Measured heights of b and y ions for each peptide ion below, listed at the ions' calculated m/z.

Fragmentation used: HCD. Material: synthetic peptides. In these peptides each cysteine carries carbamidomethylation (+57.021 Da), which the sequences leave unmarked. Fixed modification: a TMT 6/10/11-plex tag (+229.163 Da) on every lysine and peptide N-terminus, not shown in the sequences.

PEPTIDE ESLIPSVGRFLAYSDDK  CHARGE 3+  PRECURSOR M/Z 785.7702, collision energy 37
359.213: 32 b1+
376.276: 79 y1+
446.245: 28 b2+
491.303: 46 y2+
559.329: 71 b3+
584.848: 20 b9++
606.330: 10 y3+
658.382: 4 b10++
672.413: 100 b4+
693.362: 25 y4+
714.924: 4 b11++
750.443: 8 b12++
769.466: 2 b5+
793.922: 2 y12++
831.974: 3 b13++
842.449: 52 y13++
856.425: 23 y5+
875.490: 3 b14++
898.991: 11 y14++
927.462: 22 y6+
933.004: 32 b15++
955.533: 11 y15++
990.517: 32 b16++
999.049: 21 y16++
1012.588: 2 b8+
1040.546: 9 y7+
1187.615: 10 y8+
1683.890: 4 y13+

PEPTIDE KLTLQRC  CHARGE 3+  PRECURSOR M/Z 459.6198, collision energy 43
179.048: 37 y1+
294.218: 30 b1++
335.150: 9 y2+
350.760: 25 b2++
401.284: 100 b3++
457.826: 35 b4++
463.208: 9 y3+
521.855: 28 b5++
576.292: 11 y4+
587.428: 4 b1+
677.340: 12 y5+
700.512: 3 b2+
790.424: 14 y6+
801.560: 3 b3+

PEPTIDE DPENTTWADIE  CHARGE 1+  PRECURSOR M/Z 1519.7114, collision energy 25
345.197: 67 b1+
571.292: 32 b3+
685.335: 28 b4+
786.383: 40 b5+
887.431: 53 b6+
1073.510: 62 b7+
1144.547: 59 b8+
1175.521: 44 y10+
1259.574: 100 b9+
1372.658: 51 b10+